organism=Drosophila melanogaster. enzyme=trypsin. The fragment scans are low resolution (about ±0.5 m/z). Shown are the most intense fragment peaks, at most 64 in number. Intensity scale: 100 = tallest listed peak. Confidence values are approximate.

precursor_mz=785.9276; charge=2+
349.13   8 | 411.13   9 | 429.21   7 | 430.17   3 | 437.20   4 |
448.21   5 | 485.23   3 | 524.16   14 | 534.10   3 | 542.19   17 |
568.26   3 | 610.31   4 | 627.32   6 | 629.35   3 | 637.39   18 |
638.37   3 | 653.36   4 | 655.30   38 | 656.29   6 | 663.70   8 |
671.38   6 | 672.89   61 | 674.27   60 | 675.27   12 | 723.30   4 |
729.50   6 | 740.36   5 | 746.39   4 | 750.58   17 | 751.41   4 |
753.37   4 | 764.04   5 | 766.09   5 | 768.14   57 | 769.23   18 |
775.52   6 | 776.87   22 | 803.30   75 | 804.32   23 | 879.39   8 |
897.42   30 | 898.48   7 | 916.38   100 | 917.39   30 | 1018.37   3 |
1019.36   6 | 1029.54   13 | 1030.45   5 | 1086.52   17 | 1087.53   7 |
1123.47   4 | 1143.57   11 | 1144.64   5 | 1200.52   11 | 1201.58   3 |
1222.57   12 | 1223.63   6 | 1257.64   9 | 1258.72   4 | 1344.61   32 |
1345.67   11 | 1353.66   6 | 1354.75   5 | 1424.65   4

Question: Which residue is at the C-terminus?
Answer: K, lysine.

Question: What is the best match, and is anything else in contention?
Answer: IISGGGGLIEPEVMAK [almost certain, 99%]

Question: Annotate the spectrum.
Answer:
y(3)	349.13
y(4)	448.21
y(6)	674.27
y(7)	803.30
y(8)	916.38
y(9)	1029.54
y(10)	1086.52
y(11)	1143.57
y(12)	1200.52
y(13)	1257.64
y(13)++	629.35
y(14)	1344.61
y(14)++	672.89
y(15)++	729.50
b(6)	485.23
b(7)	542.19
b(8)	655.30
b(10)	897.42
b(12)	1123.47
b(13)	1222.57
b(14)	1353.66
b(15)	1424.65
b(5)-NH3	411.13
b(7)-H2O	524.16
b(8)-H2O	637.39
b(10)-H2O	879.39
a(8)	627.32
a(9)	740.36
prec-H2O++	776.87
b(8)-H2O isotope	638.37
y(6) isotope	675.27
y(7) isotope	804.32
y(8) isotope	917.39
y(9) isotope	1030.45
y(10) isotope	1087.53
y(11) isotope	1144.64
y(12) isotope	1201.58
b(13) isotope	1223.63
y(13) isotope	1258.72
y(14) isotope	1345.67
b(14) isotope	1354.75

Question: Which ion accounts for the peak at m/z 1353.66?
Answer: m/z 1353.66 is assigned as b(14), that is, the first 14 residues (IISGGGGLIEPEVM), charge 1+.